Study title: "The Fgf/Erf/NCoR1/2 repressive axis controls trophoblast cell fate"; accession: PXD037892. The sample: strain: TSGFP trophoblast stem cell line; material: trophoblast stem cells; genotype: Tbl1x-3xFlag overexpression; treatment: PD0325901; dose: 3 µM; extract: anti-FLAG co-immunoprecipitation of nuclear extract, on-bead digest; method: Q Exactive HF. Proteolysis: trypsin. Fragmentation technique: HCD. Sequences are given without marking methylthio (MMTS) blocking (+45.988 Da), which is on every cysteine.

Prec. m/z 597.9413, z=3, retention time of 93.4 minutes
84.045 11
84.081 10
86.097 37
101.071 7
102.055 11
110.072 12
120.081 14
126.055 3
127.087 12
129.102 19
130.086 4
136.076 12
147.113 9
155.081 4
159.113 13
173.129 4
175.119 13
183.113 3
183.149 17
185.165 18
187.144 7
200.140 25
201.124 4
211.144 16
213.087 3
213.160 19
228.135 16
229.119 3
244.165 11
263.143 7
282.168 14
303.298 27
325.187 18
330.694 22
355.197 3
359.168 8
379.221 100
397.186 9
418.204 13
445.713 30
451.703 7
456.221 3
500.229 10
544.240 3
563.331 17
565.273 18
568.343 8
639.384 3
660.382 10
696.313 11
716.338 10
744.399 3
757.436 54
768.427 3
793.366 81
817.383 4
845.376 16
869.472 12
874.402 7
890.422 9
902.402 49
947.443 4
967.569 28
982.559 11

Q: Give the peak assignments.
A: 175.119 y_1, 418.204 y_4, 565.273 y_5, 696.313 y_6, 793.366 y_7, 397.186 y_7++, 890.422 y_8, 445.713 y_8++, 947.443 y_9, 359.168 b_3, 456.221 b_4, 716.338 b_6, 845.376 b_7, 902.402 b_8, 451.703 b_8++, 500.229 b_9++, 817.383 a_7, 874.402 a_8, 544.240 int(PPYEG), 84.045 immonium E-H2O, 102.055 immonium E, 120.081 immonium F, 136.076 immonium Y

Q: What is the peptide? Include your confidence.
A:
* SDRPPYEGPPMFGGER 0.99

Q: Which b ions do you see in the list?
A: b3, b4, b6, b7, b8 and b9.

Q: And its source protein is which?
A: YLP motif-containing protein 1 (Ylpm1, Q9R0I7), residues 1010 to 1025.